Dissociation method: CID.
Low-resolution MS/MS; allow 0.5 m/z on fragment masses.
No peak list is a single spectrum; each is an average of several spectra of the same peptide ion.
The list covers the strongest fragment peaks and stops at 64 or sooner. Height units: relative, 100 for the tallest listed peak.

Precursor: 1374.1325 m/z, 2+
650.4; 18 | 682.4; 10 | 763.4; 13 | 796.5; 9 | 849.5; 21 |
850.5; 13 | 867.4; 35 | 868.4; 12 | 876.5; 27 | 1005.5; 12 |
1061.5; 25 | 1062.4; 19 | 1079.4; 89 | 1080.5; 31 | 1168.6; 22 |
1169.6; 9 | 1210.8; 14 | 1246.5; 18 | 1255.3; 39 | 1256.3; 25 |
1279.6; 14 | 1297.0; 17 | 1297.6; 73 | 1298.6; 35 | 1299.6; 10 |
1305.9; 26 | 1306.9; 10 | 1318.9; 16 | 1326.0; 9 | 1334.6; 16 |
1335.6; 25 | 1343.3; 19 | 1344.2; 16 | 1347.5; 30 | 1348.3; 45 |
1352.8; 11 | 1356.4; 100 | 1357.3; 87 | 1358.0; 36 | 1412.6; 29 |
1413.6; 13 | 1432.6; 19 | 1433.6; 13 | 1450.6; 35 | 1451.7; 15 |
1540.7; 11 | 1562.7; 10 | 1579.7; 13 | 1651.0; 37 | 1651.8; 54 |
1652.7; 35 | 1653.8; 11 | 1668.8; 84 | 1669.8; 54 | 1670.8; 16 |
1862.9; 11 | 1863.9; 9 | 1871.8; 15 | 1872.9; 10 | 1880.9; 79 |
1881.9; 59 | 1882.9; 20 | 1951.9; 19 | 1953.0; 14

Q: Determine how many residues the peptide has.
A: 24 residues long.

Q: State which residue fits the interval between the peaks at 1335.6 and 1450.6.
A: The residue mass of aspartate (D) is 115.0, which matches the gap of 115.0.

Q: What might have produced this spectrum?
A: HTTVNENAPDQKDEYELLCLDGSR
Estimated confidence: 0.99

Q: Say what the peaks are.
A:
* 650.4 = y6
* 682.4 = b6
* 763.4 = y7
* 796.5 = b7
* 849.5 = b8-18
* 850.5 = b8-18 iso1
* 867.4 = b8
* 868.4 = b8 iso1
* 876.5 = y8
* 1005.5 = y9
* 1061.5 = b10-18
* 1079.4 = b10
* 1080.5 = b10 iso1
* 1168.6 = y10
* 1169.6 = y10 iso1
* 1255.3 = y22^2
* 1279.6 = y11-18
* 1297.6 = y11
* 1298.6 = y11 iso1
* 1335.6 = b12
* 1412.6 = y12
* 1413.6 = y12 iso1
* 1432.6 = b13-18
* 1450.6 = b13
* 1451.7 = b13 iso1
* 1540.7 = y13
* 1562.7 = b14-17
* 1579.7 = b14
* 1651.8 = y14-17
* 1652.7 = y14-17 iso1
* 1668.8 = y14
* 1669.8 = y14 iso1
* 1862.9 = y16-18
* 1863.9 = y16-18 iso1
* 1871.8 = b16
* 1872.9 = b16 iso1
* 1880.9 = y16
* 1881.9 = y16 iso1
* 1951.9 = y17
* 1953.0 = y17 iso1

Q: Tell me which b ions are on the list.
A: b6, b7, b8, b10, b12, b13, b14 and b16.

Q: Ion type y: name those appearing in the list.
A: y6, y7, y8, y9, y10, y11, y12, y13, y14, y16, y17 and y22.

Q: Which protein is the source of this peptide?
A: Ovotransferrin (P02789), residues 229 to 252.